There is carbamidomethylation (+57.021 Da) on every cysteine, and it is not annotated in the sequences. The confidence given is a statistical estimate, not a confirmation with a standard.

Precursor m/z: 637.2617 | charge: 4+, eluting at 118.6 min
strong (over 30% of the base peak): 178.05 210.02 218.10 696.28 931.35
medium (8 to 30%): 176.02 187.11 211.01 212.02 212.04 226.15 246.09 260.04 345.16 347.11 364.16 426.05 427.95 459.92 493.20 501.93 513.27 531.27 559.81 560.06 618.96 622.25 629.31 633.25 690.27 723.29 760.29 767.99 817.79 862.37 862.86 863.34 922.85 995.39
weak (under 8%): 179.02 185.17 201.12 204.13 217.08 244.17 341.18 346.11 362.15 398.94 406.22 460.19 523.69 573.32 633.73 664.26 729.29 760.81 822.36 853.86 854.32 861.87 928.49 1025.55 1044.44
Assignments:
- 204.13: y2 +GK
- 364.16: y3 +C
- 493.20: y4 +E
- 622.25: y5 +E
- 723.29: y6 +T
- 362.15: y6 2+
- 822.36: y7 +V
- 523.69: y9 2+ +GE[+37.9469]
- 931.35: y16 2+
- 995.39: y17 2+ +K
- 696.28: y18 3+ +P
- 246.09: b2 +NM
- 345.16: b3 +V
- 460.19: b4 +D
- 187.11: y2-NH3
- 854.32: b15-NH3 2+
- 218.10: a2
- 341.18: internal-DPK
Candidate: NMVDPKDIDDDLEGEVTEECGK plus a calcium ion in place of two protons (+37.947 Da), site not determined
Confidence: good
Also possible: none

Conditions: Species in the dataset: Homo sapiens and Mus musculus. enzyme=trypsin. The measurements were made on Q Exactive.